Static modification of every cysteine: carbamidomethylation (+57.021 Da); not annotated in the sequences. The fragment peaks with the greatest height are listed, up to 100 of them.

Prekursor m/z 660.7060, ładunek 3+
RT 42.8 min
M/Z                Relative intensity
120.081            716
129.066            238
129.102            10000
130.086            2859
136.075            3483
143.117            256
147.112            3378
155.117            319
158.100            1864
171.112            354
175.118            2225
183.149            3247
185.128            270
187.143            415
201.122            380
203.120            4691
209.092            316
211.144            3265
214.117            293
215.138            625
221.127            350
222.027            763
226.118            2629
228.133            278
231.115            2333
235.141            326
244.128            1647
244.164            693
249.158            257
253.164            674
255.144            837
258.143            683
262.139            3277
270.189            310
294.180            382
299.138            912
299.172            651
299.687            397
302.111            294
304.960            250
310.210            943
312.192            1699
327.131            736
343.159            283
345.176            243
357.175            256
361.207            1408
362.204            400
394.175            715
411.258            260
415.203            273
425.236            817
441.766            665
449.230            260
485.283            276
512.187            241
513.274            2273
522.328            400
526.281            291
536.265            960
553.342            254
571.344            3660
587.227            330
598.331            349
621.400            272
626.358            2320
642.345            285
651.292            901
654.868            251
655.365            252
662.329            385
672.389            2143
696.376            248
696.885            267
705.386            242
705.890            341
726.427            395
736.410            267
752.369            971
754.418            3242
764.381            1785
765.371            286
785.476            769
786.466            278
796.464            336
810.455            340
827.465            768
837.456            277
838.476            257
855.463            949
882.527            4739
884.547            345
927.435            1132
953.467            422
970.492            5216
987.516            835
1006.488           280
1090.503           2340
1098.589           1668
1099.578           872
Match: LRNELQTDKPITPLVDK
Match probability: 99%
Theoretical neutral mass: 1979.1051 Da; Precursor mass error: -4.5 ppm; Explained intensity: 54%; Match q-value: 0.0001; From protein: Damage-control phosphatase ARMT1 (Armt1, A6H630); Residues: 65-81; Stretches of unproven order: L1-R2, N3-E4, P13-L14
Annotated peaks:
y1-H2O	129.102
b8	970.492
y8	882.527
y5	571.344
y1	147.112
y2	262.139
b6	754.418
y1-NH3	130.086
b5	626.358
b4	513.274
y6	672.389
int. PIT	312.192
b9	1098.589
y2-H2O	244.128
y3	361.207
b7	855.463
int. PLV	310.210
int. PLVD	425.236
y7	785.476
a7	827.465
b2-NH3	253.164
y8^2+	441.766
b8-NH3	953.467
int. PITPL	522.328
a6	726.427
int. PIT-H2O	294.180
b10^2+	598.331
b12^2+ isotope	705.890
b14^2+	810.455
b2	270.189
b7-H2O	837.456
a4	485.283
b12-NH3^2+	696.885
b6-H2O	736.410
int. TPLV	411.258
int. NEL	357.175
y6-NH3	655.365
b11^2+	654.868
b12-H2O^2+	696.376
int. TDK	345.176
b12^2+	705.386

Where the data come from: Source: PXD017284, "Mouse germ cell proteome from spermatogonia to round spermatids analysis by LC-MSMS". The sample originates from Mus musculus. The sample: material: male germ cells; fraction: fraction 3. Protease for the digest: trypsin. Fragmentation: HCD; instrument: Q Exactive HF.